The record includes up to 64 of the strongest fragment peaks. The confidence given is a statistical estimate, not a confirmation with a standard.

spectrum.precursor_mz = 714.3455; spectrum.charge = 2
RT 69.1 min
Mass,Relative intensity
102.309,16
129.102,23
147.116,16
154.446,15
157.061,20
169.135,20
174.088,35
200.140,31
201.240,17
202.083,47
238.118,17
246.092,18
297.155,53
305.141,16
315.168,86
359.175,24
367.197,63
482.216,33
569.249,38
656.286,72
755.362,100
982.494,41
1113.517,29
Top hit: NSLMNIVSSDGYK
Posterior probability: 99%
Runners-up: n/a
Modified residues: none; Mass error: +0.2 ppm; Intensity explained: 80%; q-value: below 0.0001; Source protein: Capsular polysaccharide biosynthesis protein Cps4G (cps4G, A0A0H2UNE9); Species: Streptococcus pneumoniae; Order not shown by the fragments: N1-S2, N5-I6, G11-K13
Peak identities: 129.102: y1-18; 174.088: a2; 202.083: b2; 246.092: int MN; 297.155: b3-18; 315.168: b3; 359.175: int LMN; 367.197: y3; 482.216: y4; 569.249: y5; 656.286: y6; 755.362: y7; 982.494: y9; 1113.517: y10

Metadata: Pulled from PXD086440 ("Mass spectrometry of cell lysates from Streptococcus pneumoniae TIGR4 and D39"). Organisms in this study: Streptococcus pneumoniae TIGR4 and Streptococcus pneumoniae D39. Cell lysates of Streptococcus pneumoniae strains TIGR4, a TIGR4 prp deletion mutant and D39 were fractionated by size-exclusion chromatography to identify an unknown protease. Protein bands from SDS-PAGE of the collected fractions were excised and identified by LC-MS/MS. The sample: strain: TIGR4; genotype: wild type; material: cell lysate; extract: size-exclusion fractions 4-5, >10 kDa, SDS-PAGE band. Enzymatic digestion was performed using trypsin. Spectra were acquired on Q Exactive HF.